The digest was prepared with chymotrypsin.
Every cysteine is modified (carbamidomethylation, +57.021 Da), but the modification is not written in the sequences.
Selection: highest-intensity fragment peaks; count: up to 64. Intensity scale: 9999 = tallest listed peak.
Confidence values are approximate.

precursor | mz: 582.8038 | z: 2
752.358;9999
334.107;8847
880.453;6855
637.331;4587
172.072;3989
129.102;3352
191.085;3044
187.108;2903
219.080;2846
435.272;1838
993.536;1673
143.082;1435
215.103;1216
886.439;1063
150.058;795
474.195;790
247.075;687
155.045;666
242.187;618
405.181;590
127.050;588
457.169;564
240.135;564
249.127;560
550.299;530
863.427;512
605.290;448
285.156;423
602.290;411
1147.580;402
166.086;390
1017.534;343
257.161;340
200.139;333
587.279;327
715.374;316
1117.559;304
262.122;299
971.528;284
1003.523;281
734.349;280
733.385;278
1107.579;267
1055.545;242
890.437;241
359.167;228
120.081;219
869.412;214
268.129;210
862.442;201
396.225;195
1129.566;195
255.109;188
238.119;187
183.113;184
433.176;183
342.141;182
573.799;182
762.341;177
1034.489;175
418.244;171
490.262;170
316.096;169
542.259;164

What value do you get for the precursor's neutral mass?
The calculation (m/z − 1.00728) × 2 returns 1163.593 Da.

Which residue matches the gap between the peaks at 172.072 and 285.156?
It works out to 113.084, which fits leucine or isoleucine (L/I) (residue mass 113.084).

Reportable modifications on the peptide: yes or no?
No modification to report.

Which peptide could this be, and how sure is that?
{"GNLKDSDRIF": "99%"}

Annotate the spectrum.
120.08 (F immonium) | 155.05 (b2-NH3) | 166.09 (y1) | 172.07 (b2) | 242.19 (int. LK) | 257.16 (a3) | 268.13 (b3-NH3) | 285.16 (b3) | 359.17 (int. SDR) | 396.23 (b4-NH3) | 418.24 (y3-NH3) | 435.27 (y3) | 474.20 (int. DSDR) | 550.30 (y4) | 573.80 (p-H2O(2+)) | 637.33 (y5) | 734.35 (y6-H2O) | 752.36 (y6) | 862.44 (y7-H2O) | 863.43 (y7-NH3) | 869.41 (b8-NH3) | 880.45 (y7) | 886.44 (b8) | 993.54 (y8) | 1107.58 (y9)